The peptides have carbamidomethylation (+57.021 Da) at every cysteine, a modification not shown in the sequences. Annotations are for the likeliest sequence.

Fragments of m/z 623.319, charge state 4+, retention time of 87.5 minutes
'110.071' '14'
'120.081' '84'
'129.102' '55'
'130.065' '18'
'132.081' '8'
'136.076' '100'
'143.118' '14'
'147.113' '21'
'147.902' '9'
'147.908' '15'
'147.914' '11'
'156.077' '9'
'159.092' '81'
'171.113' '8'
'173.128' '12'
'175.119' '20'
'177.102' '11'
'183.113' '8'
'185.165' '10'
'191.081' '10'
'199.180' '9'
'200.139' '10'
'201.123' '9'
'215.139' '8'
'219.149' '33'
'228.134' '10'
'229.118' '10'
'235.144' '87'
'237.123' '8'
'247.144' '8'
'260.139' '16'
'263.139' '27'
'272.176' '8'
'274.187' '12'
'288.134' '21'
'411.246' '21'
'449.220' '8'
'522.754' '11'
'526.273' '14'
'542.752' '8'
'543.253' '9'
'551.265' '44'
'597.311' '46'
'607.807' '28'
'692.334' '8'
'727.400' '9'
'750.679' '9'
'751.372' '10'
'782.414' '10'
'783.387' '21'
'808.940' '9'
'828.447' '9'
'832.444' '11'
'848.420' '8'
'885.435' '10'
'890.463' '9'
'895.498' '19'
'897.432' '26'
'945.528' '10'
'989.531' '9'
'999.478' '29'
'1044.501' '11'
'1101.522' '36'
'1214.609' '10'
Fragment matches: 175.119 (y1), 274.187 (y2), 411.246 (y3), 526.273 (y4), 597.311 (y5), 783.387 (y6), 897.432 (y7), 449.220 (y7(2+)), 1044.501 (y8), 522.754 (y8(2+)), 1101.522 (y9), 551.265 (y9(2+)), 1214.609 (y10), 607.807 (y10(2+)), 751.372 (y12(2+)), 263.139 (b2), 890.463 (b8), 989.531 (b9), 542.752 (y9-NH3(2+)), 692.334 (y11-NH3(2+)), 235.144 (a2), 143.118 (internal AV-CO), 171.113 (internal AV), 173.128 (internal VT-CO), 183.113 (internal VT-H2O), 201.123 (internal VT), 229.118 (internal VE), 260.139 (internal TW-CO), 288.134 (internal TW), 110.071 (immonium H), 120.081 (immonium F), 136.076 (immonium Y), 159.092 (immonium W), 543.253 (y9-NH3(2+) M+1)
Putative peptide: YVEALKDAVTWLGFNWADHVR - 0.99
Chemical formula: C117H168N30O31
Cleavages seen: 13 of 20
From protein: Glutamine--tRNA ligase (glnS, A0AA86AL08)
Residues: 74-94
Organism: Sulfurospirillum multivorans

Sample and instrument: The study's record names Sulfurospirillum multivorans and Sulfurospirillum cavolei NBRC 109482. Conditions of this sample: material: cells; extract: crude extract, short SDS gel cleanup. The digestion used trypsin. Fragmentation by HCD; spectra measured on Orbitrap Fusion.